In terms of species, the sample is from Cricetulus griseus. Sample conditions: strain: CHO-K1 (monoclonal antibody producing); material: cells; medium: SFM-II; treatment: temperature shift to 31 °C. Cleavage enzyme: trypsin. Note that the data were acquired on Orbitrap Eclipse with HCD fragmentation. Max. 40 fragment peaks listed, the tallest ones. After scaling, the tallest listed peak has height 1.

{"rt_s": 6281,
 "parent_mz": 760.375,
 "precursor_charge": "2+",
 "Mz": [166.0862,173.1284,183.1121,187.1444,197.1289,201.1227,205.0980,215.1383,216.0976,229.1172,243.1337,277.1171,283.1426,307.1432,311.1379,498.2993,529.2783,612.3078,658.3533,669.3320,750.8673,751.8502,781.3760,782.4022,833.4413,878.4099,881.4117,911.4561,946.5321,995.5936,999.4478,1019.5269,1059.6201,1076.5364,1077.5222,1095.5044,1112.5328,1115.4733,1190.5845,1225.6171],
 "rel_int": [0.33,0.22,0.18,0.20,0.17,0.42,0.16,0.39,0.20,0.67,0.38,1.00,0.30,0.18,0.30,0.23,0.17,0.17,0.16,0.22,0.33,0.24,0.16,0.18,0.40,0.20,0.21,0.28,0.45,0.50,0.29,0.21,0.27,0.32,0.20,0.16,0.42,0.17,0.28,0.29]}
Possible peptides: {"LDTNGPYTHLIEF": "confident"}
Modified residues: none | Theoretical neutral mass: 1518.7355 Da | Bond coverage: 8 of 12 | Observed mass: 1518.735 Da | Order not fixed by the main ion series: L1-D2, G5-T8
Assignments: 166.09 y(1), 201.12 a(2), 215.14 IE-CO internal, 216.10 TN internal, 229.12 b(2), 243.13 IE internal, 277.12 y(2)-H2O, 612.31 PYTHL internal, 658.35 y(5), 999.45 b(9), 1076.54 y(9), 1095.50 b(10)-NH3, 1112.53 b(10), 1190.58 y(10), 1225.62 b(11)